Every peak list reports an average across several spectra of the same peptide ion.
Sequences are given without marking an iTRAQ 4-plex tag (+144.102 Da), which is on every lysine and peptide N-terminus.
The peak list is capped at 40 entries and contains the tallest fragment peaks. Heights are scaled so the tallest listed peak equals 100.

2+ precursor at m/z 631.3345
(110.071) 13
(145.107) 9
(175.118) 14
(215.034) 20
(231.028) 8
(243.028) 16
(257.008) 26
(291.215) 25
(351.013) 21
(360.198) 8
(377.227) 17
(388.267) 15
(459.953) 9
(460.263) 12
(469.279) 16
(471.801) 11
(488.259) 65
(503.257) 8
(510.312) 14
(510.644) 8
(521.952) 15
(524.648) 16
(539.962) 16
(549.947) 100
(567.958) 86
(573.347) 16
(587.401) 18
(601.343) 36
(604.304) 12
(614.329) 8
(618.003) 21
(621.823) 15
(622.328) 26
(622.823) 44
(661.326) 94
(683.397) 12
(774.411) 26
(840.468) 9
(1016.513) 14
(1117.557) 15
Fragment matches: y(1) = 175.118; y(4) = 503.257; y(5) = 604.304; y(6) = 661.326; y(7) = 774.411; y(9) = 1016.513; b(2) = 360.198; b(3) = 488.259; b(4) = 601.343; b(7)-H2O = 840.468; a(3) = 460.263; a(4) = 573.347; precursor-H2O++ = 622.328; precursor-NH3++ = 622.823; cleaved tag = 145.107
Putative IDs:
1) TNQIGTVNDR	0.99
Elemental formula: C48[13C]3H88N17[15N]O19
Calculated monoisotopic mass: 1260.6544 Da
Backbone bonds with an ion: 7 of 9
Residues the ladder does not order: V7-D9

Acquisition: Species of origin: Plasmodium falciparum. Fragmentation by HCD.